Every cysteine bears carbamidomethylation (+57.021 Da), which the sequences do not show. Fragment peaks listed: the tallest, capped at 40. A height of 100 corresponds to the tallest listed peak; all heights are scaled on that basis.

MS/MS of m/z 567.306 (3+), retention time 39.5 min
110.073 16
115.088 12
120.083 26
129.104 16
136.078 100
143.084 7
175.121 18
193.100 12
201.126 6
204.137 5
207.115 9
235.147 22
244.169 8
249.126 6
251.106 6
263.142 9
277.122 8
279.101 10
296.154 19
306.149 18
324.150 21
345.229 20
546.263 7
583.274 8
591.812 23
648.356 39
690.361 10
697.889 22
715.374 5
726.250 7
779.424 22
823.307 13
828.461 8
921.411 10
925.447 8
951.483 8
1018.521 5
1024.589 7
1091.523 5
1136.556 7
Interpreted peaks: {"175.121": "y1", "345.229": "y3", "591.812": "y9²⁺", "648.356": "y10²⁺", "697.889": "y11²⁺", "779.424": "y12²⁺", "143.084": "b2", "306.149": "b3", "1018.521": "y8-NH3", "115.088": "a2", "235.147": "int(YV-CO)", "263.142": "int(YV)", "120.083": "imm. F", "136.078": "imm. Y"}
Best candidate: AAYVLFYQRQDVAR
Est. probability: 90%
PTMs: none
Calculated monoisotopic mass: 1698.8842 Da
Backbone bonds with an ion: 6 of 13
Species: Homo sapiens
Measured neutral mass: 1698.896 Da

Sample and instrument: Source organism: Homo sapiens. Protein cleavage by trypsin. Fragmentation used: HCD.